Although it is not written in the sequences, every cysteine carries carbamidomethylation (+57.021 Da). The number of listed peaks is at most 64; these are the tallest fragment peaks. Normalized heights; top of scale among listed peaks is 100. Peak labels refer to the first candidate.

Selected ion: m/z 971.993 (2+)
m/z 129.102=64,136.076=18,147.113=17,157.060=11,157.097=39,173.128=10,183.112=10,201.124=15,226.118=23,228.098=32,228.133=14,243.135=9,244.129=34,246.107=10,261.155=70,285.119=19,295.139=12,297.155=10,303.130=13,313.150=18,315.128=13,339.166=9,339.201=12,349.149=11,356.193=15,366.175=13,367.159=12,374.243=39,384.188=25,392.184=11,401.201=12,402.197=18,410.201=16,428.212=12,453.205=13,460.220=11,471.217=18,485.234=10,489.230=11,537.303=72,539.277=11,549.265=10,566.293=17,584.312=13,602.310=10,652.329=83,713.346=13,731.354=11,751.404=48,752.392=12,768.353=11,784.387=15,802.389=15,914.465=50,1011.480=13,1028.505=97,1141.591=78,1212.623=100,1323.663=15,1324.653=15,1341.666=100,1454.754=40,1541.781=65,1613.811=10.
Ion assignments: 147.113: y1 | 261.155: y2 | 374.243: y3 | 537.303: y4 | 652.329: y5 | 751.404: y6 | 914.465: y7 | 1028.505: y8 | 1141.591: y9 | 1212.623: y10 | 1341.666: y11 | 1454.754: y12 | 1541.781: y13 | 157.097: b2 | 244.129: b3 | 402.197: b5 | 489.230: b6 | 602.310: b7 | 731.354: b8 | 802.389: b9 | 1011.480: y8-NH3 | 1323.663: y11-H2O | 226.118: b3-H2O | 313.150: b4-H2O | 384.188: b5-H2O | 471.217: b6-H2O | 713.346: b8-H2O | 784.387: b9-H2O | 129.102: a2 | 173.128: SL-CO internal | 183.112: SL-H2O internal | 201.124: SL internal | 228.098: SSA-H2O internal | 228.133: LN internal | 243.135: LE internal | 246.107: SSA internal | 392.184: DYL internal | 401.201: ASLE internal | 428.212: EALN internal | 136.076: imm. Y
Sequence: GVSSASLEALNYVDYLNK 99%
PTMs: none
Theoretical neutral mass: 1941.9684 Da
Bond coverage: 15 of 17
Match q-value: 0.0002
Measured neutral mass: 1941.971 Da
Residues the ladder does not order: G1-V2, S4-A5

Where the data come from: Cleavage enzyme: trypsin. Spectra were acquired by HCD fragmentation.